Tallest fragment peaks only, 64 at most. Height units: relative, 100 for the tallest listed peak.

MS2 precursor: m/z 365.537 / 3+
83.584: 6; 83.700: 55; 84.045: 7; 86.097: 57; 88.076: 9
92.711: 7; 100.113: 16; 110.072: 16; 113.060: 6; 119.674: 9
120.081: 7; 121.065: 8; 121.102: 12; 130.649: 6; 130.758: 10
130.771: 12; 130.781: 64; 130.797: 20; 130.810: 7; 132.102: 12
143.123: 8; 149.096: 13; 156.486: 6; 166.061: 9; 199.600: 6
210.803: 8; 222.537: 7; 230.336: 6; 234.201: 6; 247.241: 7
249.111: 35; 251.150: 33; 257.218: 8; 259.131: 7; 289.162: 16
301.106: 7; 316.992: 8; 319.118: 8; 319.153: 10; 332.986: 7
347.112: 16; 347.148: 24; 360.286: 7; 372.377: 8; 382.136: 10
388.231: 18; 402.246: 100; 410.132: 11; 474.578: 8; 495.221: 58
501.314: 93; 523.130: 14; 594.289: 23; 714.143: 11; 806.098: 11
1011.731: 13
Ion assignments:
m/z 132.102: y1
m/z 402.246: y3
m/z 501.314: y4
m/z 251.150: b2
m/z 495.221: b4
m/z 594.289: b5
m/z 382.136: int(HDE)
m/z 84.045: imm. E-H2O
m/z 86.097: imm. L/I
m/z 110.072: imm. H
Peptide call: IHDEVVNRL (prob. 99%)
Calculated mass: 1093.5880 Da
Explained intensity: 41%
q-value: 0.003
Precursor neutral mass: 1093.589 Da
Order not fixed by the main ion series: I1-H2, D3-E4, N7-R8

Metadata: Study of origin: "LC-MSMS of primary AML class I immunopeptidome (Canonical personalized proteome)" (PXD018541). The sample derives from Homo sapiens. Experimental condition: material: leukemic blasts; clinical group: acute myeloid leukemia; extract: MHC class I peptides. Undigested sample; no protease applied. Recorded on Q Exactive HF.